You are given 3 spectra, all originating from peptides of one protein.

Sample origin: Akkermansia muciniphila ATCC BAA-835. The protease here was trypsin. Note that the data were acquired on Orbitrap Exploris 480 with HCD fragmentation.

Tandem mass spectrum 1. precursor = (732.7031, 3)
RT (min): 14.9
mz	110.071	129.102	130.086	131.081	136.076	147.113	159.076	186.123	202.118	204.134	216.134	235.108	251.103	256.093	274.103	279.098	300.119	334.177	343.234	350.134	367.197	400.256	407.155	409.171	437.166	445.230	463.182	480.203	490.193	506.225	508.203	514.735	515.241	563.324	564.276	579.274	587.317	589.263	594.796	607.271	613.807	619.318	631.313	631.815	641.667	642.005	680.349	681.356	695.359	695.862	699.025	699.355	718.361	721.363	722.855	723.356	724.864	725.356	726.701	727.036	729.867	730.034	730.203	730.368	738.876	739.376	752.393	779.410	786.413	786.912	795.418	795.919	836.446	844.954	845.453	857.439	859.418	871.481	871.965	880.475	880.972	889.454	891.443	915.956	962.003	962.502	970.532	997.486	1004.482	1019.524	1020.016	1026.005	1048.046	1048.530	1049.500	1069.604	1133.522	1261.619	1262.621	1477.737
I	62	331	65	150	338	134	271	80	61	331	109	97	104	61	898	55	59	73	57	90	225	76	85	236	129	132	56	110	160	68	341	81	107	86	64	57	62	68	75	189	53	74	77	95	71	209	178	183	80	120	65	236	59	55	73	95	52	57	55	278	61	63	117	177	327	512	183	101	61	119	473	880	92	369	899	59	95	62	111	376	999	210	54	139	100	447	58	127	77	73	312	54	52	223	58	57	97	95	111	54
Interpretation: TGDYAVISKKEDHASNLYGK
P(correct): 0.99
Peak labels: 147.113 -> y1, 204.134 -> y2, 367.197 -> y3, 681.356 -> y6, 752.393 -> y7, 889.454 -> y8, 445.230 -> y8(2+), 1004.482 -> y9, 1133.522 -> y10, 1261.619 -> y11, 631.313 -> y11(2+), 695.359 -> y12(2+), 738.876 -> y13(2+), 795.418 -> y14(2+), 844.954 -> y15(2+), 880.475 -> y16(2+), 962.003 -> y17(2+), 641.667 -> y17(3+), 1019.524 -> y18(2+), 699.025 -> y19(3+), 159.076 -> b2, 274.103 -> b3, 437.166 -> b4, 508.203 -> b5, 607.271 -> b6, 722.855 -> b13(2+), 129.102 -> y1-H2O, 130.086 -> y1-NH3, 186.123 -> y2-H2O, 729.867 -> y13-H2O(2+), 730.368 -> y13-NH3(2+), 786.413 -> y14-H2O(2+), 786.912 -> y14-NH3(2+), 836.446 -> y15-NH3(2+), 871.965 -> y16-NH3(2+), 256.093 -> b3-H2O, 490.193 -> b5-H2O, 589.263 -> b6-H2O, 131.081 -> a2, 409.171 -> a4, 579.274 -> a6, 726.701 -> parent-H2O(3+), 216.134 -> SK internal, 235.108 -> YA internal, 251.103 -> DY-CO internal, 279.098 -> DY internal, 334.177 -> YAV internal, 350.134 -> DYA internal, 407.155 -> GDYA internal, 110.071 -> imm(H), 136.076 -> imm(Y), 631.815 -> y11(2+) isotope, 695.862 -> y12(2+) isotope, 723.356 -> b13(2+) isotope, 739.376 -> y13(2+) isotope, 795.919 -> y14(2+) isotope, 1262.621 -> y11 isotope

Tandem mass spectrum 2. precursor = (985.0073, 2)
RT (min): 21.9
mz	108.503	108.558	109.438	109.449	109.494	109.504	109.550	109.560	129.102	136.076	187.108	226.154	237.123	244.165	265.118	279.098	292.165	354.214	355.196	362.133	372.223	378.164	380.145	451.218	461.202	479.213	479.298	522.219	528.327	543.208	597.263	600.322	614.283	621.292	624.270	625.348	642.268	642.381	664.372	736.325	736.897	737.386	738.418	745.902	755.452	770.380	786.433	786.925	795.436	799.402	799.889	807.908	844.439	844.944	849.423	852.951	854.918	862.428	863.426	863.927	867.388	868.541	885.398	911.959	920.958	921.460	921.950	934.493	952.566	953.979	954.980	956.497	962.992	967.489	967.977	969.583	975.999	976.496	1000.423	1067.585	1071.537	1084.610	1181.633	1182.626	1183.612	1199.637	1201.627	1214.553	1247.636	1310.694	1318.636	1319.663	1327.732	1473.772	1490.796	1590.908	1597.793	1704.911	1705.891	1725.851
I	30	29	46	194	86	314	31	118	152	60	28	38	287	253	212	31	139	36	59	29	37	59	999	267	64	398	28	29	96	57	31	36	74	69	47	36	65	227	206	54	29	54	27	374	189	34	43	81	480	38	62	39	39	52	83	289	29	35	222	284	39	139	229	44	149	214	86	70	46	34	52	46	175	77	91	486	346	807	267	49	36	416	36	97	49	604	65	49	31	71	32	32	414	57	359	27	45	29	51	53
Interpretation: TYDVYKDDTLLNRQPK
P(correct): 0.99
Peak labels: 244.165 -> y2, 372.223 -> y3, 528.327 -> y4, 755.452 -> y6, 868.541 -> y7, 969.583 -> y8, 1084.610 -> y9, 1199.637 -> y10, 600.322 -> y10(2+), 1327.732 -> y11, 664.372 -> y11(2+), 1490.796 -> y12, 745.902 -> y12(2+), 795.436 -> y13(2+), 852.951 -> y14(2+), 265.118 -> b2, 380.145 -> b3, 479.213 -> b4, 770.380 -> b6, 885.398 -> b7, 1000.423 -> b8, 1214.553 -> b10, 1597.793 -> b13, 799.402 -> b13(2+), 1725.851 -> b14, 863.426 -> b14(2+), 911.959 -> b15(2+), 129.102 -> y1-H2O, 226.154 -> y2-H2O, 354.214 -> y3-H2O, 355.196 -> y3-NH3, 625.348 -> y5-NH3, 738.418 -> y6-NH3, 952.566 -> y8-NH3, 1067.585 -> y9-NH3, 1181.633 -> y10-H2O, 1310.694 -> y11-NH3, 1473.772 -> y12-NH3, 736.897 -> y12-H2O(2+), 737.386 -> y12-NH3(2+), 786.433 -> y13-H2O(2+), 786.925 -> y13-NH3(2+), 844.439 -> y14-NH3(2+), 362.133 -> b3-H2O, 461.202 -> b4-H2O, 624.270 -> b5-H2O, 867.388 -> b7-H2O, 854.918 -> b14-NH3(2+), 237.123 -> a2, 451.218 -> a4, 975.999 -> parent-H2O(2+), 976.496 -> parent-NH3(2+), 279.098 -> YD internal, 292.165 -> YK internal, 378.164 -> YDV internal, 522.219 -> YKDD internal, 136.076 -> imm(Y), 844.944 -> y14-NH3(2+) isotope, 863.927 -> b14(2+) isotope

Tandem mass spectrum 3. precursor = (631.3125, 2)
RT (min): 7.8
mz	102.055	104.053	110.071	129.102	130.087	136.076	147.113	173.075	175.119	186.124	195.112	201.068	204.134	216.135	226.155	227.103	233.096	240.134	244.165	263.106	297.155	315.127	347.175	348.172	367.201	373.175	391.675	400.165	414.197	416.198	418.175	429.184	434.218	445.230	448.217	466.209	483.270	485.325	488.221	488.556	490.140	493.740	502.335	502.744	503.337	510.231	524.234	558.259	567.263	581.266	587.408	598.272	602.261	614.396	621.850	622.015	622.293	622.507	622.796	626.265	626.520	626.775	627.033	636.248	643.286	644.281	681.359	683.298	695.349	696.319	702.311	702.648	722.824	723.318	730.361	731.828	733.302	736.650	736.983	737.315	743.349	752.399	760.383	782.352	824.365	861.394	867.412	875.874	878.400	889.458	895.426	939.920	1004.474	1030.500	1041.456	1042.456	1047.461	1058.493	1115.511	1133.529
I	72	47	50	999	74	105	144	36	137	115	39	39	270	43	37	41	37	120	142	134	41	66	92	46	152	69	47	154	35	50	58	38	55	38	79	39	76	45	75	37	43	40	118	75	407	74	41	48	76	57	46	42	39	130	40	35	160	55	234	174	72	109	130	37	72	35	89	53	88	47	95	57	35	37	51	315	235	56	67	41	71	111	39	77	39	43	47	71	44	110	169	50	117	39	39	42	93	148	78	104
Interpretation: KEDHASNLYGK
P(correct): 0.99
Peak labels: 147.113 -> y1, 204.134 -> y2, 367.201 -> y3, 681.359 -> y6, 752.399 -> y7, 889.458 -> y8, 445.230 -> y8(2+), 1004.474 -> y9, 502.744 -> y9(2+), 1133.529 -> y10, 567.263 -> y10(2+), 373.175 -> b3, 510.231 -> b4, 581.266 -> b5, 782.352 -> b7, 391.675 -> b7(2+), 895.426 -> b8, 448.217 -> b8(2+), 1058.493 -> b9, 1115.511 -> b10, 558.259 -> b10(2+), 129.102 -> y1-H2O, 130.087 -> y1-NH3, 186.124 -> y2-H2O, 493.740 -> y9-H2O(2+), 240.134 -> b2-H2O, 878.400 -> b8-NH3, 1041.456 -> b9-NH3, 1030.500 -> a9, 622.796 -> parent-NH3(2+), 102.055 -> imm(E), 110.071 -> imm(H), 136.076 -> imm(Y), 1042.456 -> b9-NH3 isotope

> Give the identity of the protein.
ErfK/YbiS/YcfS/YnhG family protein (Amuc_0820, B2UQB8).

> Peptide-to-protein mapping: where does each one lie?
TYDVYKDDTLLNRQPK (64-79), TGDYAVISKKEDHASNLYGK (118-137), KEDHASNLYGK (127-137).

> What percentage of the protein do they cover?
That is 36 of 243 residues, so 15%.